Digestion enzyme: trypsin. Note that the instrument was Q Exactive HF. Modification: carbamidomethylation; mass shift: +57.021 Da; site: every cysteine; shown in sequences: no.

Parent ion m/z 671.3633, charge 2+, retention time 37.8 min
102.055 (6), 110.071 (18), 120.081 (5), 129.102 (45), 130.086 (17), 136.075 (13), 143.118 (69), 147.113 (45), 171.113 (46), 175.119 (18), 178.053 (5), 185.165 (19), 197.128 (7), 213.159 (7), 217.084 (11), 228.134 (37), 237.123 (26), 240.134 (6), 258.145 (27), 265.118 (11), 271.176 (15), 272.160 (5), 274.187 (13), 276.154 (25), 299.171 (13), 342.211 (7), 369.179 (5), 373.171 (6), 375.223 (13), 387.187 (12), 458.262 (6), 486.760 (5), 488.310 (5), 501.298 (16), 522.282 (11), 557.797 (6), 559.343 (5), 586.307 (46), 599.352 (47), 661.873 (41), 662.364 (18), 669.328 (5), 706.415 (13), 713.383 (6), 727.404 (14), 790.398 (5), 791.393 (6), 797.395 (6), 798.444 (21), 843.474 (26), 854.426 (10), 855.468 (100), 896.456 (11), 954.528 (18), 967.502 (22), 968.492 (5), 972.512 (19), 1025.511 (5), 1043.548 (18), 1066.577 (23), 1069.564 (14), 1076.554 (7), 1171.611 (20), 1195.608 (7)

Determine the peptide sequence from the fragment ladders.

Since the precursor at m/z 671.3633 has charge 2+, its neutral mass is 1340.712 Da.

y series, C-terminal end first, starting from the mass of water plus a proton (19.018):
y1 147.113: +128.095 = K
y2 276.154: +129.041 = E
y3 375.223: +99.069 = V
y4 488.310: +113.087 = L/I
y5 559.343: +71.033 = A
y6 706.415: +147.072 = F
y7 843.474: +137.059 = H
y8 972.512: +129.038 = E
y9 1043.548: +71.036 = A
y? 1171.611: +128.063 = a gap (could be Q, or A + G, in either order)
Subtract the last y ion from the whole peptide (MH+): 170.11 = a gap (could be A + V, or G + L/I, in either order)

b-ion ladder, read starting at the N-terminus, from a single proton (1.007):
b2 171.113: +170.106 = a gap (could be A + V, or G + L/I, in either order)
b3 228.134: +57.021 = G
b4 299.171: +71.037 = A
b? 967.502: +668.331 = a gap, not read here
b? 1066.577: +99.075 = V
b? 1195.608: +129.031 = E
From the last b ion to the whole peptide (MH+ - H2O): 128.10 = K

Combined: [gap 170.106]GAAEHFALVEK. These steps give only the mass of each gap. Leu and Ile weigh the same, so both are written L.

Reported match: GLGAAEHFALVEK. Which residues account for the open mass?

The gap of 170.106 is GL, calculated 170.106.
Peptide mass: 1340.709 Da (calculated).

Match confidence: 0.99
Explained peaks:
147.11: y1
276.15: y2
375.22: y3
488.31: y4
559.34: y5
706.42: y6
843.47: y7
972.51: y8
486.76: y8++
1043.55: y9
522.28: y9++
557.80: y10++
1171.61: y11
586.31: y11++
171.11: b2
228.13: b3
299.17: b4
967.50: b10
1066.58: b11
1195.61: b12
129.10: y1-H2O
130.09: y1-NH3
258.15: y2-H2O
143.12: a2
271.18: a4
662.36: precursor-H2O++
185.17: internal-LV-CO
213.16: internal-LV
102.06: imm(E)
110.07: imm(H)
120.08: imm(F)